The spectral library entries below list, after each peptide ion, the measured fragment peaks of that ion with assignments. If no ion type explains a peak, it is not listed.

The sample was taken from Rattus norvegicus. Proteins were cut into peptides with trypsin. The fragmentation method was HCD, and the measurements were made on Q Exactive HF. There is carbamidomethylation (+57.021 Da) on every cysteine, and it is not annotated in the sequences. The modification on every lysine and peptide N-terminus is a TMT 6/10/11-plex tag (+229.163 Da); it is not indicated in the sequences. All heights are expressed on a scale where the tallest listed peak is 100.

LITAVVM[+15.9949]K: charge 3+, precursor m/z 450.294
• {230.171, 46} = intact tag
• {262.159, 9} = y2^2
• {279.695, 12} = y3-64^2
• {311.694, 13} = y3^2
• {315.260, 4} = a1
• {343.255, 16} = b1
• {376.276, 86} = y1
• {456.339, 14} = b2
• {459.314, 60} = y2-64
• {523.312, 59} = y2
• {557.388, 33} = b3
• {558.378, 27} = y3-64
• {610.413, 16} = b4-18
• {622.381, 24} = y3
• {628.425, 100} = b4
• {699.497, 6} = a5
• {727.491, 54} = b5
Assignment confidence: 99%